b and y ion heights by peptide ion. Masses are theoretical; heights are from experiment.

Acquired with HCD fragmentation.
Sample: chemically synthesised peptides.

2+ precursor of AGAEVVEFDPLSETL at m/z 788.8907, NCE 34
(233.150, 1000) = y(2); (428.214, 920) = b(5); (329.146, 710) = b(4); (527.282, 400) = b(6); (132.102, 370) = y(1);
(200.103, 360) = b(3); (659.361, 350) = y(6); (918.420, 330) = b(9); (656.325, 230) = b(7); (129.066, 170) = b(2);
(803.393, 120) = b(8); (774.388, 70) = y(7); (1128.557, 60) = b(11); (362.192, 50) = y(3); (1015.473, 40) = b(10);
(1215.589, 30) = b(12); (449.224, 20) = y(4)

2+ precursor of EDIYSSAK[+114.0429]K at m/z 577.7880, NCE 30
(634.352, 1000) = y(5); (797.415, 930) = y(6); (245.077, 590) = b(2); (547.320, 380) = y(4); (358.161, 250) = b(3);
(389.251, 170) = y(2); (460.288, 170) = y(3); (910.499, 120) = y(7); (147.113, 50) = y(1); (399.211, 50) = y(6) 2+;
(455.753, 30) = y(7) 2+; (1025.526, 20) = y(8)

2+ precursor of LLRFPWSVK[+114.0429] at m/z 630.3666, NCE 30
(261.156, 1000) = y(1); (999.577, 610) = b(8); (900.509, 330) = b(7); (360.224, 280) = y(2); (813.477, 270) = b(6);
(530.345, 150) = b(4); (383.277, 140) = b(3); (447.256, 130) = y(3); (730.388, 90) = y(5); (1033.558, 80) = y(7);
(877.457, 60) = y(6); (450.758, 40) = b(7) 2+; (227.175, 30) = b(2); (314.202, 20) = b(5) 2+; (500.292, 20) = b(8) 2+

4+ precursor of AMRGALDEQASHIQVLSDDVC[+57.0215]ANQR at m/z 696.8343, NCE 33
(648.288, 1000) = y(5); (754.867, 815) = b(14) 2+; (804.402, 631) = b(15) 2+; (488.258, 446) = y(4); (690.838, 338) = b(13) 2+;
(1019.487, 292) = b(19) 2+; (634.296, 261) = b(12) 2+; (417.220, 200) = y(3); (175.119, 185) = y(1); (1064.443, 169) = y(9);
(747.357, 154) = y(6); (715.356, 138) = b(7); (860.944, 138) = b(16) 2+; (324.648, 123) = y(5) 2+; (862.384, 108) = y(7);
(1130.526, 92) = b(11); (844.398, 77) = b(8); (1043.494, 77) = b(10); (303.178, 62) = y(2); (487.245, 62) = b(5);
(977.411, 62) = y(8); (1267.585, 62) = b(12); (972.457, 46) = b(9); (1380.669, 46) = b(13); (359.186, 31) = b(3);
(522.251, 31) = b(10) 2+; (600.329, 31) = b(6); (904.460, 31) = b(17) 2+; (961.973, 31) = b(18) 2+; (1069.021, 15) = b(20) 2+

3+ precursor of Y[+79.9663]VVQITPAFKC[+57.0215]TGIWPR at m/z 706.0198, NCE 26
(717.372, 1000) = y(12) 2+; (837.943, 820) = y(14) 2+; (887.477, 680) = y(15) 2+; (773.914, 650) = y(13) 2+; (666.848, 620) = y(11) 2+;
(343.105, 530) = b(2); (442.174, 230) = b(3); (570.232, 160) = b(4); (683.316, 150) = b(5); (889.435, 100) = y(7);
(1332.688, 80) = y(11); (175.119, 30) = y(1); (272.172, 30) = y(2); (458.251, 30) = y(3); (582.803, 30) = y(9) 2+;
(618.321, 30) = y(10) 2+; (937.011, 30) = y(16) 2+; (1164.598, 30) = y(9); (628.357, 20) = y(5); (729.404, 20) = y(6)

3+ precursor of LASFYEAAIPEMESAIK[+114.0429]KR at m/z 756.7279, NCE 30
(651.845, 1000) = y(10) 2+; (1302.683, 760) = y(10); (779.424, 310) = y(13) 2+; (925.477, 230) = y(15) 2+; (708.387, 220) = y(11) 2+;
(185.128, 210) = b(2); (843.946, 210) = y(14) 2+; (743.906, 180) = y(12) 2+; (272.160, 120) = b(3); (1042.528, 100) = y(17) 2+;
(816.505, 70) = y(6); (1076.588, 70) = y(8); (538.798, 60) = y(8) 2+; (999.012, 60) = y(16) 2+; (545.352, 50) = y(3);
(945.548, 50) = y(7); (175.119, 40) = y(1); (782.372, 40) = b(7); (1415.767, 40) = y(11); (1078.046, 30) = y(18) 2+;
(1205.631, 30) = y(9); (419.229, 20) = b(4); (658.436, 20) = y(4); (729.473, 20) = y(5); (853.409, 20) = b(8);
(1486.805, 20) = y(12)

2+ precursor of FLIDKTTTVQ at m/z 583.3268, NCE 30
(147.076, 1000) = y(1); (905.494, 760) = y(8); (261.160, 600) = b(2); (792.410, 340) = y(7); (246.145, 170) = y(2);
(1019.577, 150) = b(9); (920.509, 120) = b(8); (677.383, 80) = y(6); (1018.578, 60) = y(9); (718.413, 50) = b(6);
(489.271, 40) = b(4); (374.244, 30) = b(3); (549.288, 30) = y(5); (617.366, 30) = b(5); (819.461, 30) = b(7);
(347.193, 20) = y(3); (448.240, 20) = y(4); (460.758, 20) = b(8) 2+; (453.251, 10) = y(8) 2+

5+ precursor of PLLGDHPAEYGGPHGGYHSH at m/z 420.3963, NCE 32
(156.077, 1000) = y(1); (243.109, 500) = y(2); (211.144, 320) = b(2); (503.218, 310) = y(10) 2+; (733.316, 300) = y(14) 2+;
(657.274, 280) = y(6); (584.750, 220) = y(11) 2+; (397.670, 170) = y(7) 2+; (496.277, 160) = b(5); (592.249, 120) = y(17) 3+;
(649.271, 120) = y(12) 2+; (380.168, 110) = y(3); (633.336, 110) = b(6); (446.196, 100) = y(8) 2+; (684.789, 100) = y(13) 2+;
(381.250, 90) = b(4); (465.738, 80) = b(9) 2+; (794.333, 80) = y(7); (474.707, 70) = y(9) 2+; (534.899, 70) = y(15) 3+;
(329.141, 60) = y(6) 2+; (401.216, 60) = b(8) 2+; (629.943, 60) = y(18) 3+; (1005.429, 60) = y(10); (190.587, 50) = y(3) 2+;
(297.800, 50) = y(8) 3+; (324.228, 50) = b(3); (489.213, 50) = y(14) 3+; (600.253, 50) = y(5); (317.171, 40) = b(6) 2+;
(891.386, 40) = y(8); (1168.492, 40) = y(11); (316.807, 30) = y(9) 3+; (365.698, 30) = b(7) 2+; (948.407, 30) = y(9);
(335.814, 20) = y(10) 3+; (390.169, 20) = y(11) 3+; (543.231, 20) = y(4); (272.119, 10) = y(4) 2+; (300.630, 10) = y(5) 2+;
(547.269, 10) = b(10) 2+